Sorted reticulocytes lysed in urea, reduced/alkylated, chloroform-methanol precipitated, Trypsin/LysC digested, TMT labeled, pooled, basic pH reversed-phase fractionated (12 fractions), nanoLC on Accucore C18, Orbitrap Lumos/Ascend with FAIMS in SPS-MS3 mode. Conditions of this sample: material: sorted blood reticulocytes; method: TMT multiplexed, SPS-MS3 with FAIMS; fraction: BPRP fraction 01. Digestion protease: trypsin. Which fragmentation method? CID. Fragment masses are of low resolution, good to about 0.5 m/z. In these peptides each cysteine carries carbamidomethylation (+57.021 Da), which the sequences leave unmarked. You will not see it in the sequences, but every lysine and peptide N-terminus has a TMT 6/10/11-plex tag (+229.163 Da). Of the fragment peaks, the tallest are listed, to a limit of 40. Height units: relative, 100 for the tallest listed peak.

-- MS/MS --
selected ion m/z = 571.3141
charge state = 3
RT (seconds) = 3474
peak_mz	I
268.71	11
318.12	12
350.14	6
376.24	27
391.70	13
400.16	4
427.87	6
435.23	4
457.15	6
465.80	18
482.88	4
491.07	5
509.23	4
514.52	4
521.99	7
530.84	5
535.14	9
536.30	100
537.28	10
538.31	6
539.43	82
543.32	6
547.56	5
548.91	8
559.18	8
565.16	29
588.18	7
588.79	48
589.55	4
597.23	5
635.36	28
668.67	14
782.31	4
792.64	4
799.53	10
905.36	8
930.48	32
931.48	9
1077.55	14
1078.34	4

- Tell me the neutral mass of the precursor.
  That works out to 1710.920 Da: (m/z − 1.00728) × 3.

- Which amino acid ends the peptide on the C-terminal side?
  Lysine, i.e. K.

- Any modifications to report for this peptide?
  None.

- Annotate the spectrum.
    376.24 y1+
  536.30 y2+
  268.71 y2++
  635.36 y3+
  318.12 y3++
  514.52 y7++
  799.53 b6+
  400.16 b6++
  930.48 b7+
  465.80 b7++
  1077.55 b8+
  539.43 b8++
  588.79 b9++
  668.67 b10++
  543.32 a3+
  537.28 y2+ isotope
  931.48 b7+ isotope

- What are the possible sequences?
  1. LVENGGMFVCK [99%]

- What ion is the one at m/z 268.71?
  The peak at m/z 268.71 is the ion y2++, which here means the last 2 residues (CK), charge 2+.